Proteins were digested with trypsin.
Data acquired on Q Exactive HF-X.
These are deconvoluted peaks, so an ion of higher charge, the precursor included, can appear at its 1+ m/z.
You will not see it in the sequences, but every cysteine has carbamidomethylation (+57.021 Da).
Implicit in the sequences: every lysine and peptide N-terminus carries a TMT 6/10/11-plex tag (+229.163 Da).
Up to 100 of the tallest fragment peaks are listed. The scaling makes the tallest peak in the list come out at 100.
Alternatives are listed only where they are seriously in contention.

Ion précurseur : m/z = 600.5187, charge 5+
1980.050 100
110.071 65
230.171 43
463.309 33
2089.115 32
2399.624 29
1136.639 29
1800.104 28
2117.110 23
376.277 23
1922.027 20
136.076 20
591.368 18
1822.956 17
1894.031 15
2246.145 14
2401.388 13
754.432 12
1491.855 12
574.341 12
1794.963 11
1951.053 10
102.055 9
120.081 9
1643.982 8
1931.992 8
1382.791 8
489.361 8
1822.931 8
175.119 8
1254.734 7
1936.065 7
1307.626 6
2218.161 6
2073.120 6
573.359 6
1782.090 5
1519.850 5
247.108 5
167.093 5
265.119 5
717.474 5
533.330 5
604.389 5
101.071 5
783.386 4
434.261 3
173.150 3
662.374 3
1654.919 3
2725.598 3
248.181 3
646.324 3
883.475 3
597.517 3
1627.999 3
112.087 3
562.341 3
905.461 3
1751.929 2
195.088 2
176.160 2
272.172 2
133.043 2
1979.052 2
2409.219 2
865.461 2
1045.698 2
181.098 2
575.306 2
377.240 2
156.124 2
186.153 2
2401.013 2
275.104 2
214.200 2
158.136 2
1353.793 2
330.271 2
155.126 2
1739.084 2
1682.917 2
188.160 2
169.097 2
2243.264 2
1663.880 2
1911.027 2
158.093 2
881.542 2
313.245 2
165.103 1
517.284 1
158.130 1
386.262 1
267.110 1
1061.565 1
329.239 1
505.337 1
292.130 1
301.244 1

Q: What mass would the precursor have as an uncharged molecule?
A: 2997.557 Da, which is the difference m/z − 1.00728 multiplied by 5.

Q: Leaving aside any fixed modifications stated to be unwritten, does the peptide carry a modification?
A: No modifications to list.

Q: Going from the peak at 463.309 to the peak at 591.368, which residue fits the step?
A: The step is 128.059; glutamine (Q) has residue mass 128.059 and matches it.

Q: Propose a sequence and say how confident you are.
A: FGVEQDRMDKSAVGHEYQSK
Confidence: very strong
Alternatives: none

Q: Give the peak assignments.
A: {"101.071": "Q immonium", "102.055": "E immonium", "110.071": "H immonium", "112.087": "R-NH3 immonium", "120.081": "F immonium", "136.076": "Y immonium", "230.171": "whole tag", "376.277": "y1", "377.240": "b1", "434.261": "b2", "463.309": "y2", "505.337": "a3", "533.330": "b3", "573.359": "y3-H2O", "574.341": "y3-NH3", "591.368": "y3", "662.374": "b4", "754.432": "y4", "865.461": "y5-H2O", "883.475": "y5", "905.461": "b6", "1061.565": "b7", "1307.626": "b9", "1751.929": "b11", "1794.963": "a12", "1822.956": "b12", "1894.031": "a13", "1922.027": "b13", "1951.053": "a14", "1979.052": "b14"}

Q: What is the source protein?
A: Src substrate cortactin (CTTN, Q14247), residues 88 to 107.